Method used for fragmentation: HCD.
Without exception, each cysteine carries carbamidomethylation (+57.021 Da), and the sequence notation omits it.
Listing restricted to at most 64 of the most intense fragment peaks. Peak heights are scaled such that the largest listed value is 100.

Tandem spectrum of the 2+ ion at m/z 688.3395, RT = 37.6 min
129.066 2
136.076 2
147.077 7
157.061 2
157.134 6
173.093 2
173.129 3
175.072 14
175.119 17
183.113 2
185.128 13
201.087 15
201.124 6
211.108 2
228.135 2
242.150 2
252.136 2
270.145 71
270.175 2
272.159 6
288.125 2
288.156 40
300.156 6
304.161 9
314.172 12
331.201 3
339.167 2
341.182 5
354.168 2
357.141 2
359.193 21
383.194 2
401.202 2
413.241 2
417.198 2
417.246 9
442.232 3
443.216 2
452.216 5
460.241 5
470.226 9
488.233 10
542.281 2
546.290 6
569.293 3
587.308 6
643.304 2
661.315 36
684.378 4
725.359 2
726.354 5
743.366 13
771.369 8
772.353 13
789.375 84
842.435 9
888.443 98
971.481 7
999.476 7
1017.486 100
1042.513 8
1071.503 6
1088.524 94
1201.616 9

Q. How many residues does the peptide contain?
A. 12 residues.

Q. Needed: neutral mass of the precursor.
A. The neutral mass is 1374.664 Da, from (m/z − 1.00728) × 2.

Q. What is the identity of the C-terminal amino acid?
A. R, that is, arginine.

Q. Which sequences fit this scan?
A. SSIAEVENEELR
Confidence in the match: confident

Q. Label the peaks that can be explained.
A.
y8	1017.486
y7	888.443
y9	1088.524
y6	789.375
b3-H2O	270.145
b3	288.156
b4	359.193
y1	175.119
int. AE	201.087
b2	175.072
y6-NH3	772.353
int. IA	185.128
int. IAE	314.172
b5	488.233
y3	417.246
b5-H2O	470.226
y10	1201.616
y6-H2O	771.369
y8-H2O	999.476
a2	147.077
int. IA-CO	157.134
y4	546.290
b6	587.308
int. SI	201.124
int. SIA	272.159
y9-NH3	1071.503
int. AEV	300.156
a5	460.241
b4-H2O	341.182
a4	331.201
int. SI-CO	173.129
b6-H2O	569.293
b2-H2O	157.061
int. AE-CO	173.093
y5-NH3	643.304
int. SI-H2O	183.113
int. SIAE	401.202
int. IAEV	413.241

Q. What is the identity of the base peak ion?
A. Assignment for m/z 1017.486: y8, i.e. the last 8 residues (EVENEELR), charge 1+.

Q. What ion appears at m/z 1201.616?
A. m/z 1201.616 is y10: the last 10 residues (IAEVENEELR), charge 1+.

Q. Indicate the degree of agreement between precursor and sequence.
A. With a calculated m/z of 688.3386, the error comes to +1.3 ppm.

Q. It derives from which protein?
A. Nischarin (NISCH, Q9Y2I1), residues 1148 to 1159.